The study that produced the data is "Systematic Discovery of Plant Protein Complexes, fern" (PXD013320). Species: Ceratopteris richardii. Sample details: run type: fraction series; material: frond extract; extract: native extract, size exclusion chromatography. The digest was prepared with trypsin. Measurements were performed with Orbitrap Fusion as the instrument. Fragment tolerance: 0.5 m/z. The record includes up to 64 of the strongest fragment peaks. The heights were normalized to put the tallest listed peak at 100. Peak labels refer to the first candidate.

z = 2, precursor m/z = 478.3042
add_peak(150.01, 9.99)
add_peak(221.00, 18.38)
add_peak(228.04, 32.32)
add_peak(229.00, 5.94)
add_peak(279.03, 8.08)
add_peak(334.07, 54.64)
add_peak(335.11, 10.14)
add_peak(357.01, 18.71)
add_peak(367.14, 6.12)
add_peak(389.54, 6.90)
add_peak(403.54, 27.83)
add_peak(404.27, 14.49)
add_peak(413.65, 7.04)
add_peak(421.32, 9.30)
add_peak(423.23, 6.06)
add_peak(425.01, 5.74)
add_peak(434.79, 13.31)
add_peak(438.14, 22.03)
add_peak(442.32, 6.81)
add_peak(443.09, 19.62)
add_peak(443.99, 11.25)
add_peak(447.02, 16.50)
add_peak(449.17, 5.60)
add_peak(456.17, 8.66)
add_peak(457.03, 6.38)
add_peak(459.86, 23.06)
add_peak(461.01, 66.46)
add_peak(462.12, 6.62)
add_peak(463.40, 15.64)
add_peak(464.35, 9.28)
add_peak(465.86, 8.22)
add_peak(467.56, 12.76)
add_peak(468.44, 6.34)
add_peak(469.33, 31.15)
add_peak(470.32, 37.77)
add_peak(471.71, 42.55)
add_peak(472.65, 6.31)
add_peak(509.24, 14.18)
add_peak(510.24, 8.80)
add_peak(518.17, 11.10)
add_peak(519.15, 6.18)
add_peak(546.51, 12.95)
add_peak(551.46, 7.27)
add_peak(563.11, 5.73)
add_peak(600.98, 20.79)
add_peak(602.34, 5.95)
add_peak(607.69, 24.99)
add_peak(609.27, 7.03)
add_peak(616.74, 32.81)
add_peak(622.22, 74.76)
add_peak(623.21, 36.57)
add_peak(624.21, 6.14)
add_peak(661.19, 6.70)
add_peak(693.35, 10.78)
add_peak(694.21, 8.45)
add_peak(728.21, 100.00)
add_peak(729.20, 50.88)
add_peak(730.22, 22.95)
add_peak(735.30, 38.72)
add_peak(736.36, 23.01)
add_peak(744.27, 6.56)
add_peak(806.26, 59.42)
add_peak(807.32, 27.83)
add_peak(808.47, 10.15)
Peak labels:
150.01	y1
221.00	y2
334.07	y3
447.02	y4
518.17	y5
728.21	y7
228.04	b2
438.14	b4
509.24	b5
622.22	b6
735.30	b7
806.26	b8
469.33	prec-H2O²⁺
623.21	b6 isotope
729.20	y7 isotope
736.36	b7 isotope
807.32	b8 isotope
Possible identities:
1) VKPLAILAM, probability 0.99
Modified residues: none
Formula: C45H82N10O10S
Matched intensity: 49%
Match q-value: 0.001
Protein: inorganic diphosphatase (KP509_30G003600, A0A8T2R073)
Residues: 190-198
Organism: Ceratopteris richardii
Stretches of unproven order: V1-K2, P3-L4